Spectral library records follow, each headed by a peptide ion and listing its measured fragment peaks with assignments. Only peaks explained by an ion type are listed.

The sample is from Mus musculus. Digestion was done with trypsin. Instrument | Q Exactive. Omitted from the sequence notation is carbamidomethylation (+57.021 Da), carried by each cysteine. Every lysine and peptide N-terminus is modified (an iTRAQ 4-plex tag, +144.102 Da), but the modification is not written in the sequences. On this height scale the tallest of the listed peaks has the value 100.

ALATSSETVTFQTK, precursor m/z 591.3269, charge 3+
102.055(9) immonium E,120.081(22) immonium F
145.108(44) intact tag,291.215(100) y_1
329.231(8) b_2,392.263(36) y_2
400.268(22) b_3,483.305(11) b_4-H2O
501.319(10) b_4,502.313(12) y_3-H2O
503.294(23) y_3-NH3,520.321(13) y_3
570.339(12) b_5-H2O,588.348(10) b_5
657.369(15) b_6-H2O,667.391(21) y_4
675.383(8) b_6,768.439(31) y_5
786.413(12) b_7-H2O,804.423(18) b_7
887.461(23) b_8-H2O,905.477(10) b_8
Chance of being right: 99%

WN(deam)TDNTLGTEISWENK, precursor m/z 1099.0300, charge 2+
145.108(77) intact tag,159.091(10) immonium W
231.097(7) internal-TE,274.118(7) internal-SW
291.214(100) y_1,303.194(8) a_1
331.188(45) b_1,388.230(21) y_2-NH3
405.258(77) y_2,446.214(46) b_2
516.291(26) y_3-H2O,534.300(48) y_3
547.260(7) b_3,662.291(41) b_4
720.381(38) y_4,758.324(8) b_5-H2O
776.332(14) b_5,789.401(12) y_5-H2O
807.411(46) y_5,859.373(11) b_6-H2O
877.380(18) b_6,990.468(10) b_7
1047.494(10) b_8
Chance of being right: 99%

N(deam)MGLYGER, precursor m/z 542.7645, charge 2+
102.055(3) immonium E,112.087(4) immonium R-NH3
136.076(17) immonium Y,145.108(11) intact tag
158.093(12) y_1-NH3,159.076(2) internal-GE-CO
175.119(50) y_1,187.071(5) internal-GE
189.069(2) internal-MG,221.092(3) internal-YG
260.136(36) b_1,287.135(4) y_2-NH3
302.153(7) internal-MGL,344.156(11) y_3-NH3
350.135(4) internal-YGE,361.183(7) y_3
363.183(3) a_2,391.176(7) b_2
448.199(19) b_3,507.220(15) y_4-NH3
524.247(11) y_4,533.288(18) a_4
533.759(3) p-H2O++,561.283(24) b_4
637.331(4) y_5,677.325(3) y_6-NH3
694.352(29) y_6,724.347(7) b_5
781.366(7) b_6,807.383(3) y_7-H2O
808.369(5) y_7-NH3,825.393(100) y_7
882.413(2) a_7,910.410(4) b_7
Chance of being right: 99%

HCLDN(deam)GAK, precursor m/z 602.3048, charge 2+
110.071(10) immonium H,145.108(26) intact tag
246.127(5) internal-CL-CO,254.173(6) a_1
274.121(3) internal-CL,282.168(15) b_1
291.214(51) y_1,362.252(12) y_2
393.169(3) b_5++,414.204(3) a_2
419.273(100) y_3,442.198(12) b_2
516.291(3) y_4-H2O,534.300(39) y_4
555.282(3) b_3,631.317(2) y_5-H2O
649.328(25) y_5,670.310(11) b_4
762.411(24) y_6,785.337(12) b_5
842.354(3) b_6,885.404(2) a_7
904.432(6) y_7-H2O,905.417(4) y_7-NH3
913.394(2) b_7,922.442(39) y_7
Chance of being right: 99%

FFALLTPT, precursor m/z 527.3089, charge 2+
120.081(5) immonium F,145.108(7) intact tag
199.108(11) y_2-H2O,215.140(2) internal-LT
217.118(100) y_2,264.182(3) a_1
292.178(14) b_1,300.155(1) y_3-H2O
318.166(4) y_3,411.251(2) a_2
439.246(18) b_2,482.289(9) a_3
510.283(100) b_3,595.374(12) a_4
623.367(50) b_4,736.450(6) b_5
Chance of being right: 98%

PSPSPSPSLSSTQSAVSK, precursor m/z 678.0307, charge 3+
145.108(21) intact tag,280.165(22) internal-PSL-H2O
291.215(62) y_1,298.176(12) internal-PSL
301.199(8) a_2,329.194(22) b_2
378.247(100) y_2,385.208(7) internal-SPSL
477.315(47) y_3,495.268(11) b_4-H2O
513.278(45) b_4,548.353(33) y_4
635.384(52) y_5,669.368(15) a_6
697.364(80) b_6,746.417(17) y_6-NH3
763.443(12) y_6,853.455(8) a_8
863.437(45) b_8-H2O,881.448(39) b_8
951.523(10) y_8,966.535(9) a_9
994.533(15) b_9,1038.556(10) y_9
1063.551(10) b_10-H2O,1081.562(9) b_10
Chance of being right: 99%